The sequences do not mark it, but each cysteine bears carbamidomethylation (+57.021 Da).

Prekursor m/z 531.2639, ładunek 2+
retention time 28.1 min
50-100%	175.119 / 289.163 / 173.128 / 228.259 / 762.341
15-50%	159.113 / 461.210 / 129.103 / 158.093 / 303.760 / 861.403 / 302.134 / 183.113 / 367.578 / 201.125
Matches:
  ISVSVDGDNR (prob. 99%)
Mods: none | Molecular formula: C42H72N14O18 | Matched intensity: 71% | Backbone bonds with an ion: 5 of 9 | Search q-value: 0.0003 | Observed mass: 1060.513 Da
Fragment annotation:
158.09  y1-NH3
173.13  a2
175.12  y1
183.11  b2-H2O
201.13  b2
289.16  y2
302.13  SVD internal
461.21  y4
762.34  y7
861.40  y8

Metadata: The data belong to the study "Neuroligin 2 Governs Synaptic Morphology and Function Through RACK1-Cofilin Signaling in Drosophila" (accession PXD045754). The analysed material came from Drosophila melanogaster. Experimental condition: extract: affinity pull-down. The enzyme used for digestion was trypsin. Tandem mass spectra were obtained on Q Exactive by means of HCD fragmentation.